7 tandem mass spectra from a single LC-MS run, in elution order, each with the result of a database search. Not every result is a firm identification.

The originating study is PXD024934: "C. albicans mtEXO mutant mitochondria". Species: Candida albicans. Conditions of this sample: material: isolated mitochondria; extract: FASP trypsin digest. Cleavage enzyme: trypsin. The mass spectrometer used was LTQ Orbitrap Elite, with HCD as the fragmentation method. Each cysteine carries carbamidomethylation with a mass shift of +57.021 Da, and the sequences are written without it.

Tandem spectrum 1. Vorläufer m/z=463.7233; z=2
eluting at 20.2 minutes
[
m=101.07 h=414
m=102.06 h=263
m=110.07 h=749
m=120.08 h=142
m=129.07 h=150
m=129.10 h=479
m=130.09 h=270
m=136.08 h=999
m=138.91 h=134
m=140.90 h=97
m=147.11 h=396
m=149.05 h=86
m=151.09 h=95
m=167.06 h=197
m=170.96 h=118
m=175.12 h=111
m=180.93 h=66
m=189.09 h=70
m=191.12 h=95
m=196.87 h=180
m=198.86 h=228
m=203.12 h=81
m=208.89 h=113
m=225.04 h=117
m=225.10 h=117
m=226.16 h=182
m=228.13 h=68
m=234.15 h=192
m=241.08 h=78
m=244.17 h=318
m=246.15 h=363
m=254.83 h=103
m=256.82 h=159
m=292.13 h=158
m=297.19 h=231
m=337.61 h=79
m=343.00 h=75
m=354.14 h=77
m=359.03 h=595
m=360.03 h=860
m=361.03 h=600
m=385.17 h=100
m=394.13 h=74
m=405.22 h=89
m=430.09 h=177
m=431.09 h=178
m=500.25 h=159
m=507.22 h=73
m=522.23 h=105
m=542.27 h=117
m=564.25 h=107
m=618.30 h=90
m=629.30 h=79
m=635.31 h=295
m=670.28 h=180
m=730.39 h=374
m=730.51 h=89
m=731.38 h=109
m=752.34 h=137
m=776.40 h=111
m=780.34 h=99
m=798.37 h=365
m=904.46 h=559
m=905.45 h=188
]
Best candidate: GAYIHSEK, carrying a sodium ion in place of a proton (+21.982 Da) at an undetermined site [probable]
What each peak is:
[
m=101.07 h=414 a2
m=102.06 h=263 unknown
m=110.07 h=749 imm. H
m=120.08 h=142 unknown
m=129.07 h=150 b2
m=129.10 h=479 y1-H2O
m=130.09 h=270 y1-NH3
m=136.08 h=999 imm. Y
m=138.91 h=134 unknown
m=140.90 h=97 unknown
m=147.11 h=396 y1
m=149.05 h=86 unknown
m=151.09 h=95 unknown
m=167.06 h=197 unknown
m=170.96 h=118 unknown
m=175.12 h=111 unknown
m=180.93 h=66 unknown
m=189.09 h=70 unknown
m=191.12 h=95 unknown
m=196.87 h=180 unknown
m=198.86 h=228 unknown
m=203.12 h=81 unknown
m=208.89 h=113 unknown
m=225.04 h=117 unknown
m=225.10 h=117 unknown
m=226.16 h=182 unknown
m=228.13 h=68 unknown
m=234.15 h=192 unknown
m=241.08 h=78 unknown
m=244.17 h=318 unknown
m=246.15 h=363 unknown
m=254.83 h=103 unknown
m=256.82 h=159 unknown
m=292.13 h=158 b3
m=297.19 h=231 unknown
m=337.61 h=79 unknown
m=343.00 h=75 unknown
m=354.14 h=77 unknown
m=359.03 h=595 unknown
m=360.03 h=860 unknown
m=361.03 h=600 unknown
m=385.17 h=100 y3
m=394.13 h=74 unknown
m=405.22 h=89 b4
m=430.09 h=177 unknown
m=431.09 h=178 unknown
m=500.25 h=159 unknown
m=507.22 h=73 unknown
m=522.23 h=105 y4
m=542.27 h=117 b5
m=564.25 h=107 unknown
m=618.30 h=90 unknown
m=629.30 h=79 b6
m=635.31 h=295 y5
m=670.28 h=180 unknown
m=730.39 h=374 unknown
m=730.51 h=89 unknown
m=731.38 h=109 unknown
m=752.34 h=137 unknown
m=776.40 h=111 unknown
m=780.34 h=99 b7
m=798.37 h=365 y6
m=904.46 h=559 unknown
m=905.45 h=188 unknown
]

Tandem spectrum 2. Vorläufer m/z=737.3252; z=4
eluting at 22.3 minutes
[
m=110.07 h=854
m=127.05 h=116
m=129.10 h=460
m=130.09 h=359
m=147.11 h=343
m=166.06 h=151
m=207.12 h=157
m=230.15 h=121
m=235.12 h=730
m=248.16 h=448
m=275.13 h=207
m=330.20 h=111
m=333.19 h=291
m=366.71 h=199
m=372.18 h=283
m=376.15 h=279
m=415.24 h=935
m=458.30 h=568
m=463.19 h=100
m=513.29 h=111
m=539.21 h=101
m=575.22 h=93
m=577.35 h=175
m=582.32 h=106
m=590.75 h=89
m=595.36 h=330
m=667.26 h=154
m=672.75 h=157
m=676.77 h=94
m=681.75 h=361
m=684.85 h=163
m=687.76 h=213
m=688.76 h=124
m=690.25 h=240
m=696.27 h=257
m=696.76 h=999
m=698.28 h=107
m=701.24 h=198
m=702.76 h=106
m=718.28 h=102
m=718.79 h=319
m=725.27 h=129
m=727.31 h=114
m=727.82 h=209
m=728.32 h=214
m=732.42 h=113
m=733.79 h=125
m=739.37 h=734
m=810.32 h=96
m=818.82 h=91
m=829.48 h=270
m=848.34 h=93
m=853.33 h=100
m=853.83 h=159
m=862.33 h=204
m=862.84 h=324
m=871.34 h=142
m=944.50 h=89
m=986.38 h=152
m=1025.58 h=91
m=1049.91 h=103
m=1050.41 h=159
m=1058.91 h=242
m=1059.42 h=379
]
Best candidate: GDNSSNHHHHN[Deamidated]NNSTSPYDPHHPITK isolated at M+1 [outside chance] / GDNSSN[Deamidated]HHHHNNNSTSPYDPHHPITK isolated at M+1 [outside chance] / GDNSSNHHHHNN[Deamidated]NSTSPYDPHHPITK isolated at M+1 [outside chance] / GDN[Deamidated]SSNHHHHNNNSTSPYDPHHPITK isolated at M+1 [outside chance]
What each peak is (first sequence):
[
m=110.07 h=854 imm. H
m=127.05 h=116 unknown
m=129.10 h=460 y1-H2O
m=130.09 h=359 y1-NH3
m=147.11 h=343 y1
m=166.06 h=151 unknown
m=207.12 h=157 int PH-CO
m=230.15 h=121 y2-H2O
m=235.12 h=730 int PH
m=248.16 h=448 y2
m=275.13 h=207 int HH
m=330.20 h=111 unknown
m=333.19 h=291 unknown
m=366.71 h=199 y6++
m=372.18 h=283 int PHH
m=376.15 h=279 int PYD
m=415.24 h=935 y7++
m=458.30 h=568 y4
m=463.19 h=100 int SPYD
m=513.29 h=111 unknown
m=539.21 h=101 unknown
m=575.22 h=93 unknown
m=577.35 h=175 y5-H2O
m=582.32 h=106 int PHHPI
m=590.75 h=89 unknown
m=595.36 h=330 y5
m=667.26 h=154 unknown
m=672.75 h=157 unknown
m=676.77 h=94 b12++
m=681.75 h=361 unknown
m=684.85 h=163 unknown
m=687.76 h=213 unknown
m=688.76 h=124 unknown
m=690.25 h=240 unknown
m=696.27 h=257 unknown
m=696.76 h=999 unknown
m=698.28 h=107 unknown
m=701.24 h=198 unknown
m=702.76 h=106 unknown
m=718.28 h=102 unknown
m=718.79 h=319 unknown
m=725.27 h=129 b13-NH3++
m=727.31 h=114 unknown
m=727.82 h=209 unknown
m=728.32 h=214 unknown
m=732.42 h=113 y6
m=733.79 h=125 b13++
m=739.37 h=734 unknown
m=810.32 h=96 unknown
m=818.82 h=91 b15-H2O++
m=829.48 h=270 y7
m=848.34 h=93 unknown
m=853.33 h=100 unknown
m=853.83 h=159 unknown
m=862.33 h=204 b23+++
m=862.84 h=324 b16-NH3++
m=871.34 h=142 b16++
m=944.50 h=89 y8
m=986.38 h=152 b9
m=1025.58 h=91 unknown
m=1049.91 h=103 b19-H2O++
m=1050.41 h=159 b19-NH3++
m=1058.91 h=242 b19++
m=1059.42 h=379 b19++ 13C
]

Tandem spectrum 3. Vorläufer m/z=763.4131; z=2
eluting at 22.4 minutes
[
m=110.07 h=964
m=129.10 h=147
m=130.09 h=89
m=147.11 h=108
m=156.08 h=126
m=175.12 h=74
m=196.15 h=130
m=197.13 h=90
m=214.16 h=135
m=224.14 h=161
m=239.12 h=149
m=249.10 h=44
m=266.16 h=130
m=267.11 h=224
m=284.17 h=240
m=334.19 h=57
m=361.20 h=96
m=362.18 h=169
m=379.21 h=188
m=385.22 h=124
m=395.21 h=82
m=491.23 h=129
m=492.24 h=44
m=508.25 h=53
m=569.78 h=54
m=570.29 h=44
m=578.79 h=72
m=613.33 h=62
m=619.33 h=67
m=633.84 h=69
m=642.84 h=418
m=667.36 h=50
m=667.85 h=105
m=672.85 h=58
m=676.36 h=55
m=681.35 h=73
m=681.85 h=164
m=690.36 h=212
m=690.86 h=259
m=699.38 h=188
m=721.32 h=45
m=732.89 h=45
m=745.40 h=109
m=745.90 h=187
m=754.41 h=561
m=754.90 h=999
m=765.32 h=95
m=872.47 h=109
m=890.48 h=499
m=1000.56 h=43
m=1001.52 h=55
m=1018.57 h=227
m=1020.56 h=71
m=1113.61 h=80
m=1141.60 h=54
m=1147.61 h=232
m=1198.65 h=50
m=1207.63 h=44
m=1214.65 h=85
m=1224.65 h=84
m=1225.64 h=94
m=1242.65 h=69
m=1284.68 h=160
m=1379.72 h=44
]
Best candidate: unassigned

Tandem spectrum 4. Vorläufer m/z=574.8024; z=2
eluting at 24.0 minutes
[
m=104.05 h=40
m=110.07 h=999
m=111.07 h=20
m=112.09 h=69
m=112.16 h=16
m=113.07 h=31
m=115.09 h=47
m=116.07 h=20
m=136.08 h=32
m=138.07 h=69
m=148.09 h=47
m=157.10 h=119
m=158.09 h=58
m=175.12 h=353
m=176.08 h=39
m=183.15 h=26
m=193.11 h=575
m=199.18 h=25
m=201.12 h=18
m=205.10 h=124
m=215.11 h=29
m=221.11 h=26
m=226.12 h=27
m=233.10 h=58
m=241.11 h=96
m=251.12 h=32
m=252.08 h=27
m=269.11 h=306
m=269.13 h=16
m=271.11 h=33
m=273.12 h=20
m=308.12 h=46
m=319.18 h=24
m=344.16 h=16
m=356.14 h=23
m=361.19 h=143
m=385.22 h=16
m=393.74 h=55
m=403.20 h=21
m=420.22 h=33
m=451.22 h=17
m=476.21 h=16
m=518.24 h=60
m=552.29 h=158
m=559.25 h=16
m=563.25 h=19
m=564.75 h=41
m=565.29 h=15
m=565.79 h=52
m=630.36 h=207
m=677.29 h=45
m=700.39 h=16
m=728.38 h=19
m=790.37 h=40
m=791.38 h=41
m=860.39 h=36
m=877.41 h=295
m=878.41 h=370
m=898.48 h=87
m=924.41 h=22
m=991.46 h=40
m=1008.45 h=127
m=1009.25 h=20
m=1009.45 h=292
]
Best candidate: TMERPITSGR isolated at M+1 [secure]
Calculated monoisotopic mass: 1146.5815 Da
Matched intensity: 23%
Bonds covered: 6 of 9
What each peak is:
[
m=104.05 h=40 imm. M
m=110.07 h=999 unknown
m=111.07 h=20 unknown
m=112.09 h=69 imm. R-NH3
m=112.16 h=16 unknown
m=113.07 h=31 unknown
m=115.09 h=47 unknown
m=116.07 h=20 unknown
m=136.08 h=32 unknown
m=138.07 h=69 unknown
m=148.09 h=47 unknown
m=157.10 h=119 unknown
m=158.09 h=58 y1-NH3
m=175.12 h=353 y1
m=176.08 h=39 unknown
m=183.15 h=26 unknown
m=193.11 h=575 unknown
m=199.18 h=25 unknown
m=201.12 h=18 unknown
m=205.10 h=124 a2
m=215.11 h=29 y2-NH3
m=221.11 h=26 unknown
m=226.12 h=27 unknown
m=233.10 h=58 b2
m=241.11 h=96 unknown
m=251.12 h=32 unknown
m=252.08 h=27 unknown
m=269.11 h=306 unknown
m=269.13 h=16 unknown
m=271.11 h=33 unknown
m=273.12 h=20 unknown
m=308.12 h=46 unknown
m=319.18 h=24 y3
m=344.16 h=16 unknown
m=356.14 h=23 unknown
m=361.19 h=143 unknown
m=385.22 h=16 y7-NH3++
m=393.74 h=55 y7++
m=403.20 h=21 y4-NH3
m=420.22 h=33 y4
m=451.22 h=17 unknown
m=476.21 h=16 unknown
m=518.24 h=60 b4
m=552.29 h=158 unknown
m=559.25 h=16 unknown
m=563.25 h=19 unknown
m=564.75 h=41 unknown
m=565.29 h=15 p-H2O++
m=565.79 h=52 p-NH3++
m=630.36 h=207 y6
m=677.29 h=45 unknown
m=700.39 h=16 unknown
m=728.38 h=19 b6
m=790.37 h=40 unknown
m=791.38 h=41 unknown
m=860.39 h=36 unknown
m=877.41 h=295 unknown
m=878.41 h=370 unknown
m=898.48 h=87 y8-NH3
m=924.41 h=22 unknown
m=991.46 h=40 unknown
m=1008.45 h=127 unknown
m=1009.25 h=20 unknown
m=1009.45 h=292 unknown
]

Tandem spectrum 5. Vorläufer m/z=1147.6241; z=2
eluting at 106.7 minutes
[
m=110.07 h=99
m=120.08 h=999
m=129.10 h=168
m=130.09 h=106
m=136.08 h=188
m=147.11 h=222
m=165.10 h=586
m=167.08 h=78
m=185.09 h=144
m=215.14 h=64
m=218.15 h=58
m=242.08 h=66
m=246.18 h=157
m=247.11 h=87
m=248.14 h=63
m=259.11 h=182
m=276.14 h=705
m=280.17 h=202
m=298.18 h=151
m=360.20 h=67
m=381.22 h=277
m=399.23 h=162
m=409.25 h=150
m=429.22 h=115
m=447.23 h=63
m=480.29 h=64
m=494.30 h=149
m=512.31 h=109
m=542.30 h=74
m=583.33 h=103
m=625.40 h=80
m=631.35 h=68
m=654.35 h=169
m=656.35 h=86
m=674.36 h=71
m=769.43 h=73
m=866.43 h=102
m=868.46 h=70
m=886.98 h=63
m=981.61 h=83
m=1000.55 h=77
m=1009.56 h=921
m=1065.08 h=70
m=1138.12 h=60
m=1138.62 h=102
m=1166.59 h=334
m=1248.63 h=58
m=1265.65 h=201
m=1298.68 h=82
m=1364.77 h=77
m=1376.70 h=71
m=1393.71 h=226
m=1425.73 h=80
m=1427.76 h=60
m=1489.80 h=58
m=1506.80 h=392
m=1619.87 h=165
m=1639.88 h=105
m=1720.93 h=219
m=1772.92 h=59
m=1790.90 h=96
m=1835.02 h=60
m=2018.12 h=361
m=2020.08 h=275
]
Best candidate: FQPSLTILQVGSRPDSSAYVK isolated at M+1 [secure]
Calculated monoisotopic mass: 2292.2114 Da
Matched intensity: 73%
Bonds covered: 13 of 20
What each peak is:
[
m=110.07 h=99 unknown
m=120.08 h=999 imm. F
m=129.10 h=168 y1-H2O
m=130.09 h=106 y1-NH3
m=136.08 h=188 imm. Y
m=147.11 h=222 y1
m=165.10 h=586 unknown
m=167.08 h=78 int PS-H2O
m=185.09 h=144 int PS
m=215.14 h=64 int LT
m=218.15 h=58 unknown
m=242.08 h=66 unknown
m=246.18 h=157 y2
m=247.11 h=87 unknown
m=248.14 h=63 a2
m=259.11 h=182 b2-NH3
m=276.14 h=705 b2
m=280.17 h=202 int PSL-H2O
m=298.18 h=151 int PSL
m=360.20 h=67 unknown
m=381.22 h=277 unknown
m=399.23 h=162 int PSLT
m=409.25 h=150 y3
m=429.22 h=115 unknown
m=447.23 h=63 unknown
m=480.29 h=64 y4
m=494.30 h=149 unknown
m=512.31 h=109 int PSLTI
m=542.30 h=74 unknown
m=583.33 h=103 unknown
m=625.40 h=80 int PSLTIL
m=631.35 h=68 unknown
m=654.35 h=169 y6
m=656.35 h=86 b6-H2O
m=674.36 h=71 unknown
m=769.43 h=73 b7-H2O
m=866.43 h=102 y8
m=868.46 h=70 unknown
m=886.98 h=63 unknown
m=981.61 h=83 unknown
m=1000.55 h=77 y19-H2O++
m=1009.56 h=921 y19++
m=1065.08 h=70 y20-NH3++
m=1138.12 h=60 p-H2O++
m=1138.62 h=102 p-NH3++
m=1166.59 h=334 y11
m=1248.63 h=58 y12-NH3
m=1265.65 h=201 y12
m=1298.68 h=82 unknown
m=1364.77 h=77 unknown
m=1376.70 h=71 y13-NH3
m=1393.71 h=226 y13
m=1425.73 h=80 unknown
m=1427.76 h=60 unknown
m=1489.80 h=58 unknown
m=1506.80 h=392 y14
m=1619.87 h=165 y15
m=1639.88 h=105 b15
m=1720.93 h=219 y16
m=1772.92 h=59 unknown
m=1790.90 h=96 unknown
m=1835.02 h=60 unknown
m=2018.12 h=361 y19
m=2020.08 h=275 unknown
]

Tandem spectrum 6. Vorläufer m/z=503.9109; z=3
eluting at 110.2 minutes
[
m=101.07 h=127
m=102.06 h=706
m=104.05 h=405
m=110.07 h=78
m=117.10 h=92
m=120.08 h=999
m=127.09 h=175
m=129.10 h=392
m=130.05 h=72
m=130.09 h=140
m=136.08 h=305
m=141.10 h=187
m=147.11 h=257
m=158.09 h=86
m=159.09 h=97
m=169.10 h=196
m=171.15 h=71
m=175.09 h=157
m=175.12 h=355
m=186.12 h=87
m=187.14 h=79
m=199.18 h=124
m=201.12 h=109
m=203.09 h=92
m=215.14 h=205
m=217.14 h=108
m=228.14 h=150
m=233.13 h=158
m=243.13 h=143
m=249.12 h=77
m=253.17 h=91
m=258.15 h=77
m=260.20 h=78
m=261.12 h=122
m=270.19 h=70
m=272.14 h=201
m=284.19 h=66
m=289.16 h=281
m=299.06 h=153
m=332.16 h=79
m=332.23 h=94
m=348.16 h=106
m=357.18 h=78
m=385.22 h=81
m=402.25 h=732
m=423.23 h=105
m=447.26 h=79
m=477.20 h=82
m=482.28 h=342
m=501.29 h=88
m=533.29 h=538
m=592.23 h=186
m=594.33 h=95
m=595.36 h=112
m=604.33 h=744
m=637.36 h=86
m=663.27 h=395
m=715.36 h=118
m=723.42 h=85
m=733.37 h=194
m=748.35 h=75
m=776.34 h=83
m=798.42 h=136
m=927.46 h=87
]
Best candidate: APYSEDLEAMLNR isolated at M+1 [secure]
Calculated monoisotopic mass: 1507.6977 Da
Matched intensity: 59%
Bonds covered: 9 of 12
What each peak is:
[
m=101.07 h=127 unknown
m=102.06 h=706 imm. E
m=104.05 h=405 imm. M
m=110.07 h=78 unknown
m=117.10 h=92 unknown
m=120.08 h=999 unknown
m=127.09 h=175 unknown
m=129.10 h=392 unknown
m=130.05 h=72 unknown
m=130.09 h=140 unknown
m=136.08 h=305 imm. Y
m=141.10 h=187 a2
m=147.11 h=257 unknown
m=158.09 h=86 y1-NH3
m=159.09 h=97 unknown
m=169.10 h=196 b2
m=171.15 h=71 unknown
m=175.09 h=157 int AM-CO
m=175.12 h=355 y1
m=186.12 h=87 unknown
m=187.14 h=79 unknown
m=199.18 h=124 unknown
m=201.12 h=109 unknown
m=203.09 h=92 int AM
m=215.14 h=205 int LE-CO
m=217.14 h=108 unknown
m=228.14 h=150 int LN
m=233.13 h=158 int PY-CO
m=243.13 h=143 int LE
m=249.12 h=77 unknown
m=253.17 h=91 unknown
m=258.15 h=77 unknown
m=260.20 h=78 unknown
m=261.12 h=122 int PY
m=270.19 h=70 unknown
m=272.14 h=201 y2-NH3
m=284.19 h=66 unknown
m=289.16 h=281 y2
m=299.06 h=153 unknown
m=332.16 h=79 b3
m=332.23 h=94 unknown
m=348.16 h=106 int PYS
m=357.18 h=78 unknown
m=385.22 h=81 y3-NH3
m=402.25 h=732 y3
m=423.23 h=105 unknown
m=447.26 h=79 unknown
m=477.20 h=82 int PYSE
m=482.28 h=342 unknown
m=501.29 h=88 unknown
m=533.29 h=538 y4
m=592.23 h=186 int PYSED
m=594.33 h=95 unknown
m=595.36 h=112 unknown
m=604.33 h=744 y5
m=637.36 h=86 unknown
m=663.27 h=395 b6
m=715.36 h=118 y6-H2O
m=723.42 h=85 unknown
m=733.37 h=194 y6
m=748.35 h=75 a7
m=776.34 h=83 b7
m=798.42 h=136 unknown
m=927.46 h=87 unknown
]

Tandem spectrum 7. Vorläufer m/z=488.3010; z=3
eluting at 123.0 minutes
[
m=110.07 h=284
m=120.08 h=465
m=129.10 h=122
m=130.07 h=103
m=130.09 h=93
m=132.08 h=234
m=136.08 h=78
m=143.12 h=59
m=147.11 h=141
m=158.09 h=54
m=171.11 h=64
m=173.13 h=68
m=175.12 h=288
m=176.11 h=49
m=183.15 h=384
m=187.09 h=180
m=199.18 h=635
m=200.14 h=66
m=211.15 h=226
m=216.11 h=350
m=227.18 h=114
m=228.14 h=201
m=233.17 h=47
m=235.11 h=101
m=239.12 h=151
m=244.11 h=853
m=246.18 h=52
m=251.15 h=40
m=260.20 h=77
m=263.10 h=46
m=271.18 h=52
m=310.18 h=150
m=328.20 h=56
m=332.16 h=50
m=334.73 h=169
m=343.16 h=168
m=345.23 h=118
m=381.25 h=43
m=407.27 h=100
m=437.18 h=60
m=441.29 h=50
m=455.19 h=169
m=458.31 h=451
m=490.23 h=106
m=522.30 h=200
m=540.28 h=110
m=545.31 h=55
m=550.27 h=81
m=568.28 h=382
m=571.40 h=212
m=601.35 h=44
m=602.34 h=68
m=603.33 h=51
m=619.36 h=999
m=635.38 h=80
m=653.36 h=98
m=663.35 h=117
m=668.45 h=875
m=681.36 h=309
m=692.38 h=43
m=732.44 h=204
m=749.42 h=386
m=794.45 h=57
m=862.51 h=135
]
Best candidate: HTSELLLPIIGIR isolated at M+1 [secure]
Calculated monoisotopic mass: 1460.8715 Da
Matched intensity: 35%
Bonds covered: 9 of 12
What each peak is:
[
m=110.07 h=284 imm. H
m=120.08 h=465 unknown
m=129.10 h=122 unknown
m=130.07 h=103 unknown
m=130.09 h=93 unknown
m=132.08 h=234 unknown
m=136.08 h=78 unknown
m=143.12 h=59 unknown
m=147.11 h=141 unknown
m=158.09 h=54 y1-NH3
m=171.11 h=64 unknown
m=173.13 h=68 unknown
m=175.12 h=288 y1
m=176.11 h=49 unknown
m=183.15 h=384 unknown
m=187.09 h=180 unknown
m=199.18 h=635 unknown
m=200.14 h=66 unknown
m=211.15 h=226 unknown
m=216.11 h=350 unknown
m=227.18 h=114 unknown
m=228.14 h=201 unknown
m=233.17 h=47 unknown
m=235.11 h=101 unknown
m=239.12 h=151 b2
m=244.11 h=853 unknown
m=246.18 h=52 unknown
m=251.15 h=40 unknown
m=260.20 h=77 unknown
m=263.10 h=46 unknown
m=271.18 h=52 y2-NH3
m=310.18 h=150 unknown
m=328.20 h=56 y3-NH3
m=332.16 h=50 unknown
m=334.73 h=169 y6++
m=343.16 h=168 unknown
m=345.23 h=118 y3
m=381.25 h=43 int PIIG
m=407.27 h=100 unknown
m=437.18 h=60 b4-H2O
m=441.29 h=50 y4-NH3
m=455.19 h=169 b4
m=458.31 h=451 y4
m=490.23 h=106 unknown
m=522.30 h=200 unknown
m=540.28 h=110 a5
m=545.31 h=55 unknown
m=550.27 h=81 b5-H2O
m=568.28 h=382 b5
m=571.40 h=212 y5
m=601.35 h=44 unknown
m=602.34 h=68 unknown
m=603.33 h=51 unknown
m=619.36 h=999 unknown
m=635.38 h=80 unknown
m=653.36 h=98 a6
m=663.35 h=117 b6-H2O
m=668.45 h=875 y6
m=681.36 h=309 b6
m=692.38 h=43 unknown
m=732.44 h=204 unknown
m=749.42 h=386 unknown
m=794.45 h=57 b7
m=862.51 h=135 unknown
]